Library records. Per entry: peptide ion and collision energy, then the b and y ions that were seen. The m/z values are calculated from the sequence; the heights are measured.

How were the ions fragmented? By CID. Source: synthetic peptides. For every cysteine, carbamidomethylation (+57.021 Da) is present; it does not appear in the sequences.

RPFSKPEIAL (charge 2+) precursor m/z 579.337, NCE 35
203.139   2 (y2)
254.161   11 (b2)
316.223   2 (y3)
357.208   2 (b6^2)
401.230   12 (b3)
421.730   12 (b7^2)
478.272   86 (b8^2)
488.262   14 (b4)
501.287   1 (y9^2)
513.790   100 (b9^2)
542.318   16 (y5)
616.357   36 (b5)
670.413   2 (y6)
713.409   1 (b6)
757.445   1 (y7)
842.452   18 (b7)
904.514   1 (y8)
955.536   5 (b8)
1001.567   8 (y9)
1026.573   2 (b9)

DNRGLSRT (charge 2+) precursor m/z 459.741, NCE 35
345.206   1 (y6^2)
363.199   2 (y3)
386.178   3 (b3)
400.212   5 (b7^2)
402.228   100 (y7^2)
533.304   4 (y5)
556.284   1 (b5)

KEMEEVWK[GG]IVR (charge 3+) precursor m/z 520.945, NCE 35
175.119   15 (y1)
258.145   4 (b2)
274.187   32 (y2)
315.208   20 (y4^2)
387.271   80 (y3)
389.185   4 (b3)
408.248   100 (y5^2)
457.782   33 (y6^2)
466.713   7 (b7^2)
586.825   2 (y8^2)
587.782   21 (b8^2)
629.409   62 (y4)
644.324   11 (b9^2)
647.271   33 (b5)
652.345   7 (y9^2)
693.858   14 (b10^2)
716.866   14 (y10^2)
746.339   65 (b6)
815.489   44 (y5)
914.557   3 (y6)
932.418   22 (b7)

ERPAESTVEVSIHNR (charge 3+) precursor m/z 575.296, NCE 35
175.119   5 (y1)
213.614   9 (y3^2)
270.156   8 (y4^2)
286.151   9 (b2)
289.162   19 (y2)
292.145   1 (b5^2)
313.672   11 (y5^2)
363.206   25 (y6^2)
383.204   2 (b3)
386.185   6 (b7^2)
426.221   74 (y3)
427.728   15 (y7^2)
435.719   14 (b8^2)
454.241   7 (b4)
477.262   11 (y8^2)
500.241   46 (b9^2)
527.786   8 (y9^2)
539.305   39 (y4)
549.775   19 (b10^2)
583.283   10 (b5)
593.291   9 (b11^2)
626.337   100 (y5)
635.823   2 (y11^2)
649.833   4 (b12^2)
670.315   8 (b6)
671.341   6 (y12^2)
718.362   31 (b13^2)
719.868   26 (y13^2)
725.405   50 (y6)
771.363   30 (b7)
775.384   10 (b14^2)
854.448   43 (y7)
870.432   28 (b8)
953.516   6 (y8)
999.474   37 (b9)
1098.543   6 (b10)
1185.575   3 (b11)
1298.659   6 (b12)

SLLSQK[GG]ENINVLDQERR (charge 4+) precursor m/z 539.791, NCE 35
201.123   5 (b2)
314.207   2 (b3)
408.720   2 (y6^2)
458.254   2 (y7^2)
515.275   7 (y8^2)
564.306   1 (b9^2)
571.817   3 (y9^2)
585.975   2 (y13^3)
614.985   29 (y14^3)
628.839   5 (y10^2)
652.680   100 (y15^3)
693.360   2 (y11^2)

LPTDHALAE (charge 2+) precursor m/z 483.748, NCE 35
148.060   19 (y1)
211.144   11 (b2)
219.098   48 (y2)
282.642   2 (b5^2)
312.192   6 (b3)
318.161   8 (b6^2)
332.182   5 (y3)
374.703   13 (b7^2)
378.680   5 (y7^2)
403.219   8 (y4)
410.222   64 (b8^2)
427.219   100 (b4)
540.278   4 (y5)
564.278   8 (b5)
635.315   21 (b6)
655.305   3 (y6)
748.399   79 (b7)
756.352   21 (y7)
819.436   51 (b8)
853.405   16 (y8)

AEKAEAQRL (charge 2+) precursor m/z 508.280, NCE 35
201.087   5 (b2)
288.203   5 (y2)
329.182   7 (b3)
400.219   31 (b4)
408.240   100 (y7^2)
416.262   8 (y3)
442.733   18 (b8^2)
472.762   7 (y8^2)
487.299   27 (y4)
529.262   9 (b5)
600.299   3 (b6)
616.341   49 (y5)
687.378   79 (y6)
728.357   2 (b7)
815.473   11 (y7)

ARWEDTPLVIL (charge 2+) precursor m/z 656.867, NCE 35
245.186   12 (y2)
344.254   3 (y3)
457.338   1 (y4)
485.243   3 (b8^2)
534.777   73 (b9^2)
543.267   16 (b4)
554.391   7 (y5)
591.319   100 (b10^2)
621.348   5 (y10^2)
759.342   3 (b6)
899.508   1 (y8)
969.479   7 (b8)
1068.547   31 (b9)
1085.588   1 (y9)
1181.631   2 (b10)